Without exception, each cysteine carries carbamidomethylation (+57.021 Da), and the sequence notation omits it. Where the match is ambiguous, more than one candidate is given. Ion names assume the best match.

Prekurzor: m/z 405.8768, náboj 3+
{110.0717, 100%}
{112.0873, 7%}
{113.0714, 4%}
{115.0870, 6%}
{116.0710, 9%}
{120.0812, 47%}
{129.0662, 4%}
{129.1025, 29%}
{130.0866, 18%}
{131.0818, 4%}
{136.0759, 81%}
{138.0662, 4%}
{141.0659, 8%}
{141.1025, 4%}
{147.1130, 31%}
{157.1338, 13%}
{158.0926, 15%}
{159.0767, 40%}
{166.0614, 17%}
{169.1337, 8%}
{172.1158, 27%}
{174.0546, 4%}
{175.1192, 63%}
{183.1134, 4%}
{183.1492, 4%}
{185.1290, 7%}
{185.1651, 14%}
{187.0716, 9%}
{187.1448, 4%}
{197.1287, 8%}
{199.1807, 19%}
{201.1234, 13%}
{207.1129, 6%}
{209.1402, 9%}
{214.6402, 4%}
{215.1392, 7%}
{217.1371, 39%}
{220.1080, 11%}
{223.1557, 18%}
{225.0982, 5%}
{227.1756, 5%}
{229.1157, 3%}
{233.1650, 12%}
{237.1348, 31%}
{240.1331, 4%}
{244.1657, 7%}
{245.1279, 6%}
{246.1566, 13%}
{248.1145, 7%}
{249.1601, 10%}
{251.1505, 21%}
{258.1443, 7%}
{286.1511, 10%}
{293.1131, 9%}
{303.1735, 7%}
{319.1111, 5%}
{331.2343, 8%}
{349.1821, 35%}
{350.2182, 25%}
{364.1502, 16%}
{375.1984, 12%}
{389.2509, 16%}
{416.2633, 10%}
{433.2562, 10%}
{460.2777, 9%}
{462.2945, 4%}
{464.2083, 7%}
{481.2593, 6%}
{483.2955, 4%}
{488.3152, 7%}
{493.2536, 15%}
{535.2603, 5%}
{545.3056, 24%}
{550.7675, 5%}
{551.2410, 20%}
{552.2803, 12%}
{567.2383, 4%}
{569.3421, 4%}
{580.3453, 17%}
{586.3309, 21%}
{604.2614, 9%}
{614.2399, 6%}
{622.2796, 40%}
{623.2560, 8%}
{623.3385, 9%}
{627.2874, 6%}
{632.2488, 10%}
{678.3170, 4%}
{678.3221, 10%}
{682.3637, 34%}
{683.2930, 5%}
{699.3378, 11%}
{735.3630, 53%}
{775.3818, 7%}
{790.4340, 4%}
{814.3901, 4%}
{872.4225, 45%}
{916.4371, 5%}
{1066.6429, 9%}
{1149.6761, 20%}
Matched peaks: 175.1192: y1 +R, 349.1821: y3 +SS, 464.2083: y4 +D, 551.2410: y5 +S, 622.2796: y6 +A, 735.3630: y7 +L, 872.4225: y8 +H, 481.2593: b4, 158.0926: y1-NH3, 604.2614: y6-H2O, 217.1371: a2, 350.2182: int IVH, 110.0717: imm(H), 112.0873: imm(R-NH3)
Peptide: MIVHLASDSSR [near certain]
Elemental formula: C50H86N16O17S; Theoretical neutral mass: 1214.6078 Da; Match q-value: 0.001; Order taken from the database: M1-V3

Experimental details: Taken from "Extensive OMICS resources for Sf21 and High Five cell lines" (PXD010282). The study's record names Spodoptera frugiperda and Trichoplusia ni. Sample conditions: strain: Sf21; material: cells; extract: tryptic peptides, high pH reversed-phase prefractionated; method: MaxQuant Andromeda peak list, HCD FTMS. The peptides result from digestion with trypsin. Fragment m/z values are singly charged equivalents where a charge could be assigned, and as recorded otherwise.